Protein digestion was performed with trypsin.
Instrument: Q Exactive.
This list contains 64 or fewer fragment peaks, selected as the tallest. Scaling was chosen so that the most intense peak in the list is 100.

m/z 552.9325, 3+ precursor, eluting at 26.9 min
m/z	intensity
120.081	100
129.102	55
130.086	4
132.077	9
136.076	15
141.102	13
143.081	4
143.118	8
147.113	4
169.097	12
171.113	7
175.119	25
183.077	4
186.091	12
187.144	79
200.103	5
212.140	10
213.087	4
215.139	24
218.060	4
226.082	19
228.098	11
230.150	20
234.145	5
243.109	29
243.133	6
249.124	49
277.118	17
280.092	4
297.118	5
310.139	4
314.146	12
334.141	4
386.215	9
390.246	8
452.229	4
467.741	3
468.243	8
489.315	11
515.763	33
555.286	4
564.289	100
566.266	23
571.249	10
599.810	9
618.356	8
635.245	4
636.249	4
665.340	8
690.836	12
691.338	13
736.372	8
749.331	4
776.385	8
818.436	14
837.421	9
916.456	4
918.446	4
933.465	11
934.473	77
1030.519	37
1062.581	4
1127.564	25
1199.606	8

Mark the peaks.
120.081 [immonium F]; 136.076 [immonium Y]; 175.119 [y1]; 249.124 [a2]; 277.118 [b2]; 334.141 [b3]; 452.229 [y3]; 467.741 [y8 2+]; 566.266 [y4]; 665.340 [y5]; 690.836 [y12 2+]; 691.338 [y12 2+ M+1]; 736.372 [y6]; 837.421 [y7]; 916.456 [y8-H2O]; 934.473 [y8]; 1062.581 [y9]

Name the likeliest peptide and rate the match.
FEGC(+57.02)TKPTAVNYNR (firm)